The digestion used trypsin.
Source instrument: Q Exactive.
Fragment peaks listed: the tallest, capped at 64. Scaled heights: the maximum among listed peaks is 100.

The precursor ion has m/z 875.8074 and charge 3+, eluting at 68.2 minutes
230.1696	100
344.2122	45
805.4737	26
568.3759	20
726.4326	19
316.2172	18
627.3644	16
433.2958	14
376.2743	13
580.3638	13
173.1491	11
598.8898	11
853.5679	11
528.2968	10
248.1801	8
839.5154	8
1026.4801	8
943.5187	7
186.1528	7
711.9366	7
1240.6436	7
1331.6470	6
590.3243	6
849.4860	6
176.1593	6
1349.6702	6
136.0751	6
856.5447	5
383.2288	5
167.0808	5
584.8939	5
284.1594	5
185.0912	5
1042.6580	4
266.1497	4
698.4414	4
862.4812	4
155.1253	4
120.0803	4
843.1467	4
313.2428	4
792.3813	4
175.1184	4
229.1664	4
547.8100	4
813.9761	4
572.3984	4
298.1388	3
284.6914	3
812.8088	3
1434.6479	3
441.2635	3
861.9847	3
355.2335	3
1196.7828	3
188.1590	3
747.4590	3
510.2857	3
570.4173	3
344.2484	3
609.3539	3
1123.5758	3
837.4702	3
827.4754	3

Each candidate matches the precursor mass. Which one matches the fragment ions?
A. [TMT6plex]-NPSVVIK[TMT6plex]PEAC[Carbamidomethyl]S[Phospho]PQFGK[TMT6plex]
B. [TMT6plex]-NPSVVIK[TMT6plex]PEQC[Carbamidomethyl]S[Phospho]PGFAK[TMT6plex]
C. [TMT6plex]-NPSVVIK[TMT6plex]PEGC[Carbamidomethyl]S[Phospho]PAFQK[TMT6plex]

Pick A, [TMT6plex]-NPSVVIK[TMT6plex]PEAC[Carbamidomethyl]S[Phospho]PQFGK[TMT6plex]. Matched b and y ion counts: 15 for A, 10 for B and 10 for C.

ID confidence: 99%
What each peak is:
| m/z | ion |
|---|---|
| 230.1696 | intact tag |
| 344.2122 | b1 |
| 805.4737 | y5 |
| 726.4326 | b5 |
| 316.2172 | a1 |
| 627.3644 | b4 |
| 433.2958 | y2 |
| 376.2743 | y1 |
| 580.3638 | y3 |
| 598.8898 | b7^2+ |
| 853.5679 | int PSVVIK[TMT6plex] |
| 528.2968 | b3 |
| 839.5154 | b6 |
| 711.9366 | b9^2+ |
| 1331.6470 | y10-98 |
| 383.2288 | int PSVV |
| 167.0808 | int PS-18 |
| 284.1594 | int PSV |
| 185.0912 | int PS |
| 266.1497 | int PSV-18 |
| 698.4414 | a5 |
| 862.4812 | b12-98^2+ 13C |
| 120.0803 | immonium F |
| 843.1467 | p-98^3+ |
| 298.1388 | int PEA |
| 441.2635 | b2 |
| 861.9847 | b12-98^2+ |
| 1196.7828 | b7 |
| 747.4590 | b10^2+ |
| 510.2857 | b3-18 |
| 570.4173 | int VIK[TMT6plex] |
| 609.3539 | b4-18 |
| 827.4754 | b11^2+ |